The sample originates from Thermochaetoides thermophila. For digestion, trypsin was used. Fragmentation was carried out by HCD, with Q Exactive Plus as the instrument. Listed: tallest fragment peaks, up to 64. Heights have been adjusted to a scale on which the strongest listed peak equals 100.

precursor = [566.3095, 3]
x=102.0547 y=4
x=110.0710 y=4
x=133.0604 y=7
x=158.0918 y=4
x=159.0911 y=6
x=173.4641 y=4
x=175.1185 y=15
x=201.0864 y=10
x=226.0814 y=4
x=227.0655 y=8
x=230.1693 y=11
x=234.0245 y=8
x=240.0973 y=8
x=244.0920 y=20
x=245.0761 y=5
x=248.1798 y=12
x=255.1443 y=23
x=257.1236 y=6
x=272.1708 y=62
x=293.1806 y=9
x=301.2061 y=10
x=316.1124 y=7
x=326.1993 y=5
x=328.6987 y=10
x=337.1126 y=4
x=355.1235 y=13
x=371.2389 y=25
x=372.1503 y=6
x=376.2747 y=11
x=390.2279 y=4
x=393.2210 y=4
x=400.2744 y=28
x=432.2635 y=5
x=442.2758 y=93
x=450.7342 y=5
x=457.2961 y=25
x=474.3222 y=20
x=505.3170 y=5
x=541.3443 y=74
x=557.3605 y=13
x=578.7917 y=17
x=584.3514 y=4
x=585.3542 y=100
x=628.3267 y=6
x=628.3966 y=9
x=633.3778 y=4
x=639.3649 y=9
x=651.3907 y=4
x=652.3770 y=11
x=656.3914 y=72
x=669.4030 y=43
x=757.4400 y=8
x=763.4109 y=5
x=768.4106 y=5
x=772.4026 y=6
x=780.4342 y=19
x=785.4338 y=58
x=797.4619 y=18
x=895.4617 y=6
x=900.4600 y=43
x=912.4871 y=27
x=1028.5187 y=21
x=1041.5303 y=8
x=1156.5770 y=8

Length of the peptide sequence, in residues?
14 amino acid residues.

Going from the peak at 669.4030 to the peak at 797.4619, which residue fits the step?
Gap of 128.0589 observed, consistent with residue mass 128.0586 for glutamine (Q).

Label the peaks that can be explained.
y(1) +R	175.1185
y(2) +P	272.1708
y(3) +V	371.2389
y(4) +A	442.2758
y(5) +V	541.3443
y(6) +Q	669.4030
y(7) +Q	797.4619
y(8) +D	912.4871
y(9) +E	1041.5303
b(1) +(tmt)-A	301.2061
b(2) +V	400.2744
b(3) +G	457.2961
b(4) +Q	585.3542
b(5) +A	656.3914
b(6) +E	785.4338
b(7) +D	900.4600
b(8) +Q	1028.5187
b(9) +Q	1156.5770
y(1)-NH3	158.0918
y(2)-NH3	255.1443
y(6)-NH3	652.3770
y(7)-NH3	780.4342
y(8)-NH3	895.4617
b(5)-NH3	639.3649
b(6)-NH3	768.4106
a(4)	557.3605
a(5)	628.3966
a(6)	757.4400
int AE	201.0864
int ED-H2O	227.0655
int DQ	244.0920
int ED	245.0761
int QQ	257.1236
int AED	316.1124
int DQQ	372.1503
immonium E	102.0547
cleaved tag	230.1693

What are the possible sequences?
1. (tmt)-AVGQAEDQQVAVPR, 0.99

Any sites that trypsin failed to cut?
The peptide contains none.

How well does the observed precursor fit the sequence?
The error is -2.4 ppm relative to the theoretical m/z of 566.3108.

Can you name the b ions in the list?
b1, b2, b3, b4, b5, b6, b7, b8 and b9.

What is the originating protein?
Putative acetoacetyl-CoA protein (CTHT_0029310, G0S843, Chaetomium thermophilum), residues 2 to 15.